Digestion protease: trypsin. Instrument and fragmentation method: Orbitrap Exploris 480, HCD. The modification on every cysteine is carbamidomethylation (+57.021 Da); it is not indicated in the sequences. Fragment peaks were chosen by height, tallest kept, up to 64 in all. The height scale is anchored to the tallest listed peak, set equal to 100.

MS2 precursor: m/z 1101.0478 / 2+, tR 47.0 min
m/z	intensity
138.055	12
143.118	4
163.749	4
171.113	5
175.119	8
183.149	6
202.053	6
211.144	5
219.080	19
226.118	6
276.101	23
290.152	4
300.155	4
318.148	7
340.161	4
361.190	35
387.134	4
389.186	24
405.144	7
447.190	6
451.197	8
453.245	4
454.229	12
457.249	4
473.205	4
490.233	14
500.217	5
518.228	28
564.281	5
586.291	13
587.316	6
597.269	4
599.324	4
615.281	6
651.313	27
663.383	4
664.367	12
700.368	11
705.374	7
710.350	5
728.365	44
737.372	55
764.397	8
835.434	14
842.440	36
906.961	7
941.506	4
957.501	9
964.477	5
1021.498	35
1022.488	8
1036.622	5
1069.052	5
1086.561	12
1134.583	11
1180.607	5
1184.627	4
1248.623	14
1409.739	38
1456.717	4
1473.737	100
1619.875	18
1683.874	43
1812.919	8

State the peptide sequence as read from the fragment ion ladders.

For the precursor at m/z 1101.0478 in charge state 2+, the neutral mass is 2200.081 Da.

y ions in order from the C-terminus, measured from water plus a proton (19.018):
y1 175.119: +156.101 = R
y3 451.197: +276.078 = a gap consistent with E + M(+15.99)
y4 564.281: +113.084 = L/I
y5 651.313: +87.032 = S
y6 764.397: +113.084 = L/I
y7 835.434: +71.037 = A
y8 964.477: +129.043 = E
y9 1021.498: +57.021 = G
y10 1134.583: +113.085 = L/I
y11 1248.623: +114.040 = N
y13 1473.737: +225.114 = a gap consistent with P + Q
y15 1683.874: +210.137 = a gap consistent with L/I + P
y16 1812.919: +129.045 = E
Whole peptide (MH+) minus the last y ion: 388.17 = a gap that this step does not resolve

Starting from a proton (1.007), the b series reads from the N-terminus:
b2 219.080: +218.073 = a gap consistent with A + M(+15.99), or M + S
b3 276.101: +57.021 = G
b4 389.186: +113.085 = L/I
b5 518.228: +129.042 = E
b6 615.281: +97.053 = P
b7 728.365: +113.084 = L/I
b ion 1180.607: +452.242 = a gap that this step does not resolve

These steps get as far as <218.073>GLEPL<225.114>NLGEALSL<276.078>R, leaving the gaps open. I and L are not distinguished.

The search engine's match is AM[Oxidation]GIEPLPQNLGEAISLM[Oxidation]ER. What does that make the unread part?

Gap 218.073 -> AM[Oxidation] (218.073)
Gap 225.114 -> PQ (225.111)
Gap 276.078 -> M[Oxidation]E (276.078)
Its calculated mass is 2200.087 Da, and the precursor gives 2200.081.

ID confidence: 0.99
Peak assignments: 143.118 = internal GI-CO | 171.113 = internal GI | 175.119 = y_1 | 183.149 = internal PL-CO | 211.144 = internal PL | 219.080 = b_2 | 226.118 = internal PQ | 276.101 = b_3 | 300.155 = internal GIE | 318.148 = internal M[Oxidation]GI | 340.161 = internal PQN | 361.190 = a_4 | 389.186 = b_4 | 447.190 = internal M[Oxidation]GIE | 451.197 = y_3 | 453.245 = internal LPQN | 454.229 = b_5-CH4SO | 490.233 = a_5 | 500.217 = b_5-H2O | 518.228 = b_5 | 564.281 = y_4 | 587.316 = y_5-CH4SO | 597.269 = b_6-H2O | 615.281 = b_6 | 651.313 = y_5 | 663.383 = internal PLPQNL | 664.367 = b_7-CH4SO | 700.368 = a_7 | 705.374 = y_13-CH4SO++ | 710.350 = b_7-H2O | 728.365 = b_7 | 737.372 = y_13++ | 764.397 = y_6 | 835.434 = y_7 | 842.440 = y_15++ | 906.961 = y_16++ | 957.501 = y_9-CH4SO | 964.477 = y_8 | 1021.498 = y_9 | 1069.052 = prec-CH4SO++ | 1134.583 = y_10 | 1180.607 = b_11 | 1184.627 = y_11-CH4SO | 1248.623 = y_11 | 1409.739 = y_13-CH4SO | 1456.717 = y_13-NH3 | 1473.737 = y_13 | 1619.875 = y_15-CH4SO | 1683.874 = y_15 | 1812.919 = y_16